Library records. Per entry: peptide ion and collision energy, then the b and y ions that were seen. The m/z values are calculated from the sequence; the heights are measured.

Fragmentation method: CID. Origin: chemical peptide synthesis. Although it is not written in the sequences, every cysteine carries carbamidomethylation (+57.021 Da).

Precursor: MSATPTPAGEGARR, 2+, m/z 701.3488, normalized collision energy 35
• 592.313/100 <y12^2+>
• 506.270/89 <y10^2+>
• 459.279/52 <y4>
• 1011.533/52 <y10>
• 556.794/48 <y11^2+>
• 1227.579/48 <b13>
• 635.829/30 <y13^2+>
• 813.433/30 <y8>
• 686.318/26 <b7>
• 391.165/19 <b4>
• 943.419/19 <b10>
• 290.117/11 <b3>
• 645.343/11 <y6>
• 814.376/11 <b9>
• 488.217/7 <b5>
• 589.265/7 <b6>
• 914.480/7 <y9>
• 1183.618/7 <y12>
• 219.080/4 <b2>
• 457.744/4 <y9^2+>
• 588.321/4 <y5>
• 614.293/4 <b13^2+>

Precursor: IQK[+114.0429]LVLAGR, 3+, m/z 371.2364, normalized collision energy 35
• 416.262/100 <y4>
• 303.178/80 <y3>
• 348.724/77 <b5^2+>
• 405.266/49 <b6^2+>
• 208.634/36 <y4^2+>
• 232.140/34 <y2>
• 440.784/25 <b7^2+>
• 696.440/20 <b5>
• 299.190/14 <b4^2+>
• 515.330/14 <y5>
• 435.780/12 <y7^2+>
• 597.372/11 <b4>
• 242.150/9 <b2>
• 258.169/8 <y5^2+>
• 499.809/4 <y8^2+>
• 484.288/3 <b3>
• 152.092/1 <y3^2+>
• 175.119/1 <y1>

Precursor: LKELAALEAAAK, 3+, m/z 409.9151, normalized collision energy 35
• 489.267/100 <y5>
• 301.679/53 <y6^2+>
• 626.387/50 <b6>
• 360.224/48 <y4>
• 370.239/48 <b7^2+>
• 602.351/35 <y6>
• 337.198/33 <y7^2+>
• 555.350/27 <b5>
• 313.697/25 <b6^2+>
• 434.761/16 <b8^2+>
• 673.388/15 <y7>
• 289.187/13 <y3>
• 278.179/9 <b5^2+>
• 470.279/9 <b9^2+>
• 739.471/9 <b7>
• 484.313/7 <b4>
• 218.150/6 <y2>
• 372.716/6 <y8^2+>
• 557.827/6 <y11^2+>
• 242.186/5 <b2>
• 505.798/5 <b10^2+>
• 147.113/4 <y1>
• 245.137/4 <y5^2+>
• 541.316/4 <b11^2+>
• 493.779/2 <y10^2+>
• 868.514/1 <b8>

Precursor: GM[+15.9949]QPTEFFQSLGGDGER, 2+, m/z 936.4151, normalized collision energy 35
• 918.428/100 <y9>
• 790.369/68 <y8>
• 590.253/66 <y6>
• 1065.496/58 <y10>
• 1539.707/57 <y14>
• 1212.564/43 <y11>
• 1282.577/29 <b11>
• 770.357/28 <y14^2+>
• 834.387/27 <y15^2+>
• 1082.461/25 <b9>
• 703.337/24 <y7>
• 807.334/23 <b7>
• 907.904/22 <y16^2+>
• 361.183/18 <y3>
• 533.231/17 <y5>
• 1341.607/14 <y12>
• 954.403/13 <b8>
• 1511.647/13 <b14>
• 660.266/12 <b6>
• 1339.599/9 <b12>
• 333.123/8 <b3>
• 1697.711/7 <b16>
• 476.210/6 <y4>
• 1169.493/6 <b10>
• 1396.620/4 <b13>
• 721.831/3 <y13^2+>
• 1442.655/3 <y13>
• 1667.766/3 <y15>
• 531.223/2 <b5>
• 606.786/2 <y11^2+>
• 1568.669/2 <b15>
• 430.175/1 <b4>

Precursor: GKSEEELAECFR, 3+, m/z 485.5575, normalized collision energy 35
• 611.261/100 <y4>
• 422.706/73 <b8^2+>
• 682.298/51 <y5>
• 341.652/47 <y5^2+>
• 387.187/38 <b7^2+>
• 773.368/30 <b7>
• 660.284/27 <b6>
• 398.195/19 <y6^2+>
• 306.134/17 <y4^2+>
• 322.187/15 <y2>
• 844.405/14 <b8>
• 186.124/12 <b2>
• 175.119/10 <y1>
• 567.243/9 <b10^2+>
• 640.777/9 <b11^2+>
• 462.716/5 <y7^2+>
• 531.241/5 <b5>
• 201.603/4 <b4^2+>
• 241.613/4 <y3^2+>
• 330.645/3 <b6^2+>
• 402.198/3 <b4>
• 795.382/3 <y6>
• 527.237/2 <y8^2+>
• 635.274/2 <y10^2+>
• 973.447/2 <b9>

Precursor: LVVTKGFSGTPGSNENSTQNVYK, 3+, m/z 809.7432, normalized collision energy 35
• 719.334/100 <y13^2+>
• 798.368/53 <y15^2+>
• 990.562/44 <b10>
• 1108.035/26 <y21^2+>
• 1059.527/25 <b21^2+>
• 953.469/17 <y8>
• 794.902/16 <b16^2+>
• 745.461/15 <b7>
• 737.880/14 <b15^2+>
• 1058.501/12 <y20^2+>
• 310.176/11 <y2>
• 752.394/10 <y6>
• 839.426/9 <y7>
• 841.884/9 <y16^2+>
• 523.287/7 <y4>
• 651.346/7 <y5>
• 838.418/7 <b17^2+>
• 673.359/6 <b14^2+>
• 769.858/6 <y14^2+>
• 1082.511/6 <y9>
• 598.392/5 <b6>
• 642.297/5 <y11^2+>
• 832.493/5 <b8>
• 889.514/4 <b9>
• 409.245/3 <y3>
• 413.276/3 <b4>
• 495.785/3 <b10^2+>
• 670.807/3 <y12^2+>
• 943.929/3 <y18^2+>
• 1009.993/3 <b20^2+>
• 1196.554/3 <y10>
• 477.238/2 <y8^2+>
• 541.371/2 <b5>
• 544.311/2 <b11^2+>
• 616.338/2 <b13^2+>
• 888.942/2 <b18^2+>
• 915.419/2 <y17^2+>
• 952.971/2 <b19^2+>
• 1007.977/2 <y19^2+>
• 1141.058/2 <b22^2+>
• 1340.608/2 <y12>
• 1437.661/2 <y13>
• 1474.754/2 <b15>
• 312.228/1 <b3>
• 373.234/1 <b7^2+>
• 445.261/1 <b9^2+>
• 572.822/1 <b12^2+>
• 1144.636/1 <b12>
• 1157.569/1 <y22^2+>
• 1231.668/1 <b13>
• 1283.586/1 <y11>

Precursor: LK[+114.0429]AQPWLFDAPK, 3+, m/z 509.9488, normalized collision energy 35
• 690.382/100 <y6>
• 476.274/99 <b7^2+>
• 577.298/94 <y5>
• 419.732/81 <b6^2+>
• 642.840/81 <b10^2+>
• 555.325/46 <b4>
• 487.261/44 <y8^2+>
• 691.367/39 <b11^2+>
• 652.378/23 <b5>
• 707.878/21 <y11^2+>
• 345.695/17 <y6^2+>
• 430.230/10 <y4>
• 549.808/10 <b8^2+>
• 838.457/9 <b6>
• 356.229/8 <b2>
• 326.692/6 <b5^2+>
• 244.166/4 <y2>
• 315.203/4 <y3>
• 438.734/4 <y7^2+>
• 607.322/4 <b9^2+>
• 876.461/4 <y7>
• 427.266/3 <b3>
• 586.809/3 <y10^2+>
• 289.153/2 <y5^2+>
• 551.290/2 <y9^2+>
• 951.541/2 <b7>
• 973.514/2 <y8>
• 278.166/1 <b4^2+>

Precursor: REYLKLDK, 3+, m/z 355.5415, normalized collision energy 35
• 459.756/100 <b7^2+>
• 562.298/55 <b4>
• 375.224/51 <y3>
• 449.214/50 <b3>
• 503.319/28 <y4>
• 147.113/27 <y1>
• 390.237/26 <y6^2+>
• 286.151/25 <b2>
• 402.242/18 <b6^2+>
• 262.140/11 <y2>
• 690.393/10 <b5>
• 252.163/7 <y4^2+>
• 308.705/7 <y5^2+>
• 345.700/6 <b5^2+>
• 188.116/4 <y3^2+>
• 616.403/3 <y5>
• 454.758/2 <y7^2+>
• 225.111/1 <b3^2+>

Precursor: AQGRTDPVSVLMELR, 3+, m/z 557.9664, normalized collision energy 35
• 548.286/100 <y4>
• 736.898/40 <y13^2+>
• 661.370/37 <y5>
• 413.226/31 <b4>
• 506.265/31 <b10^2+>
• 847.471/28 <y7>
• 456.730/26 <b9^2+>
• 514.273/17 <b5>
• 417.246/16 <y3>
• 628.327/13 <b12^2+>
• 912.453/13 <b9>
• 749.390/11 <b14^2+>
• 825.421/11 <b8>
• 522.299/10 <y9^2+>
• 331.189/8 <y5^2+>
• 692.848/8 <b13^2+>
• 760.439/8 <y6>
• 288.203/7 <y2>
• 424.239/7 <y7^2+>
• 629.300/7 <b6>
• 200.103/5 <b2>
• 380.723/5 <y6^2+>
• 726.353/5 <b7>
• 175.119/3 <y1>
• 363.680/3 <b7^2+>
• 562.807/3 <b11^2+>
• 630.337/3 <y11^2+>
• 1011.522/3 <b10>
• 315.154/2 <b6^2+>

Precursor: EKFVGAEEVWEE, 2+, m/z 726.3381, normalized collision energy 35
• 989.494/100 <b9>
• 652.812/78 <b11^2+>
• 1175.573/78 <b10>
• 948.395/69 <y8>
• 463.182/67 <y3>
• 820.336/50 <y6>
• 504.282/41 <b4>
• 632.340/37 <b6>
• 691.293/33 <y5>
• 761.383/31 <b7>
• 1047.463/28 <y9>
• 890.425/26 <b8>
• 891.373/23 <y7>
• 1304.616/23 <b11>
• 562.251/21 <y4>
• 445.716/20 <b8^2+>
• 277.103/19 <y2>
• 1194.531/19 <y10>
• 588.290/14 <b10^2+>
• 405.213/13 <b3>
• 258.145/12 <b2>
• 661.817/12 <y11^2+>
• 561.303/9 <b5>
• 316.674/6 <b6^2+>
• 495.251/2 <b9^2+>
• 381.195/1 <b7^2+>

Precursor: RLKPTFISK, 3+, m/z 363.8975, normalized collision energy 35
• 347.229/100 <y3>
• 398.287/83 <b3>
• 472.290/39 <b8^2+>
• 494.297/33 <y4>
• 428.774/28 <b7^2+>
• 234.145/22 <y2>
• 147.113/17 <y1>
• 248.174/17 <b4^2+>
• 270.192/17 <b2>
• 595.345/17 <y5>
• 298.698/11 <b5^2+>
• 495.340/11 <b4>
• 692.398/11 <y6>
• 372.232/6 <b6^2+>
• 596.388/6 <b5>

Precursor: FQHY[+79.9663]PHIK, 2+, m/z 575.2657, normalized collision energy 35
• 437.702/100 <y6^2+>
• 874.397/65 <y6>
• 494.309/36 <y4>
• 502.213/31 <b7^2+>
• 737.338/27 <y5>
• 656.223/19 <b4>
• 276.134/14 <b2>
• 1003.419/14 <b7>
• 890.335/13 <b6>
• 413.193/12 <b3>
• 445.671/12 <b6^2+>
• 260.197/6 <y2>
• 397.256/4 <y3>
• 369.173/2 <y5^2+>
• 377.141/1 <b5^2+>
• 1002.456/1 <y7>

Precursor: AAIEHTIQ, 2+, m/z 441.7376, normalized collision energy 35
• 736.399/100 <b7>
• 370.701/66 <y6^2+>
• 147.076/40 <y1>
• 740.394/39 <y6>
• 627.310/22 <y5>
• 143.081/7 <b2>
• 498.267/7 <y4>
• 623.315/7 <b6>
• 256.166/6 <b3>
• 406.219/6 <y7^2+>
• 260.160/4 <y2>
• 361.208/4 <y3>
• 368.703/4 <b7^2+>
• 385.208/4 <b4>
• 522.267/4 <b5>
• 811.431/2 <y7>

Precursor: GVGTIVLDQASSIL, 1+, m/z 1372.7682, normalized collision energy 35
• 1241.674/100 <b13>
• 1128.589/27 <b12>
• 954.525/23 <b10>
• 1041.557/16 <b11>
• 755.430/9 <b8>
• 883.488/7 <b9>
• 640.403/4 <b7>
• 846.457/4 <y8>
• 945.525/4 <y9>
• 1216.678/4 <y12>
• 527.319/2 <b6>
• 618.346/2 <y6>